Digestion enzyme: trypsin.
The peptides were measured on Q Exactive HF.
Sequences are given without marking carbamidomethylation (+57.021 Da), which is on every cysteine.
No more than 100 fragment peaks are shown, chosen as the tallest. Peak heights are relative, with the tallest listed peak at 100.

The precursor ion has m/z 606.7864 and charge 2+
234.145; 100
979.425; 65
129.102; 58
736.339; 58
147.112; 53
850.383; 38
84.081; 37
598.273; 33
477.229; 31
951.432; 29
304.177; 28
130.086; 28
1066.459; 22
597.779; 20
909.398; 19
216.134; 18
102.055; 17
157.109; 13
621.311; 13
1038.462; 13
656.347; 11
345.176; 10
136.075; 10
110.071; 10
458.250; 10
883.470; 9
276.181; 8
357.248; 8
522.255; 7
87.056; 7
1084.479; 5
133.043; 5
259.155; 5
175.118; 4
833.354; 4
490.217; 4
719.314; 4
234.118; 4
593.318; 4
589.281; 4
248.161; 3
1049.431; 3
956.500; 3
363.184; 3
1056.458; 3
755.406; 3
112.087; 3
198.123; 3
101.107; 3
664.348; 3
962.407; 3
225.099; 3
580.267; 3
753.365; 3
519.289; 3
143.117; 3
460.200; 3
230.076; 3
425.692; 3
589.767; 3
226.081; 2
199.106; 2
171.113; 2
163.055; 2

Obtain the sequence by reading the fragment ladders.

For precursor m/z 606.7864 and charge 2+: neutral mass 1211.558 Da.

y ions: C-terminus first, starting mass water plus a proton (19.018):
y1 147.112: +128.094 = K
y2 234.145: +87.033 = S
y3 363.184: +129.039 = E
y4 477.229: +114.045 = N
y ion 909.398: +432.169 = an unresolved gap
y ion 1056.458: +147.060 = F
The whole peptide (MH+) lies 156.11 above the last y ion, matching R

Stepping through the b ions from the N-terminus, beginning from a proton (1.007):
b2 304.177: +303.170 = a gap that could be F + R
b4 458.250: +154.073 = a gap that could be G + P
b5 621.311: +163.061 = Y
b6 736.339: +115.028 = D
b7 850.383: +114.044 = N
b8 979.425: +129.042 = E
b9 1066.459: +87.034 = S
Last b -> MH+ - H2O (whole peptide): 128.10 = K

What the steps support is RF(154.073 Da)YDNESK; they leave the rest open.

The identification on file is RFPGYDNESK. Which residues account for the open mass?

PG weighs 154.074, for the gap of 154.073.
The whole peptide comes to 1211.557 Da, against 1211.558 measured.

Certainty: 99%
What each peak is: imm K-NH3 84.081, imm N 87.056, imm K 101.107, imm E 102.055, imm R-NH3 112.087, y1-H2O 129.102, y1-NH3 130.086, imm Y 136.075, y1 147.112, y2-H2O 216.134, internal DN 230.076, y2 234.145, a2 276.181, b2 304.177, y3-H2O 345.176, y3 363.184, b7²⁺ 425.692, b4 458.250, y4-NH3 460.200, y4 477.229, b8²⁺ 490.217, a5 593.318, precursor-H2O²⁺ 597.779, precursor-NH3²⁺ 598.273, b5 621.311, b6-NH3 719.314, b6 736.339, b7-NH3 833.354, b7 850.383, y8 909.398, a8 951.432, b8-NH3 962.407, b8 979.425, y9-H2O 1038.462, b9-NH3 1049.431, y9 1056.458, b9 1066.459